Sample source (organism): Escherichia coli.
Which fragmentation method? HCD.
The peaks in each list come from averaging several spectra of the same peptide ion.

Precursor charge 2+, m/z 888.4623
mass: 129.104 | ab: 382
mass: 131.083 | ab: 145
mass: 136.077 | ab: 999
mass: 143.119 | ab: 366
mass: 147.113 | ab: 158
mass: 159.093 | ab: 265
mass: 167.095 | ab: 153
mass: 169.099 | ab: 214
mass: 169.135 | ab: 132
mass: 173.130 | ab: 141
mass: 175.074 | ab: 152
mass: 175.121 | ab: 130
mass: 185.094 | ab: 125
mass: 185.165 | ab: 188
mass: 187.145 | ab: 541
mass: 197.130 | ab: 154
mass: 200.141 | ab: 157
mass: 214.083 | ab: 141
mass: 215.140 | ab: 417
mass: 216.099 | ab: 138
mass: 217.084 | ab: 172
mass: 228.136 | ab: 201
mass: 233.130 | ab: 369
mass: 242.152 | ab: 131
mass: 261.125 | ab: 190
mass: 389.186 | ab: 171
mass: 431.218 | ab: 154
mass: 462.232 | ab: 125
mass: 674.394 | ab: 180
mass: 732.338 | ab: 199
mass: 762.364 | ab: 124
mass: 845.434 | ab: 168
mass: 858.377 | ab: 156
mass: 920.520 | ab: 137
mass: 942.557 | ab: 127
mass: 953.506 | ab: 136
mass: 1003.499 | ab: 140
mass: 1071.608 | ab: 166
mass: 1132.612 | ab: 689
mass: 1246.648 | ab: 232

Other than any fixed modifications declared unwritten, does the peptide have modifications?
No, there is none to report.

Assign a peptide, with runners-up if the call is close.
* TITDVNPDFVIVGETR (prob. 99%)

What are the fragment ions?
175.12	y1
462.23	y4
674.39	y6
920.52	y8
1132.61	y10
1246.65	y11
215.14	b2
431.22	b4
1003.50	b9
197.13	b2-H2O
187.15	a2

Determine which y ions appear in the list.
y1, y4, y6, y8, y10 and y11.

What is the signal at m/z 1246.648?
m/z 1246.648 is identified as y11, representing the last 11 residues (NPDFVIVGETR), charge 1+.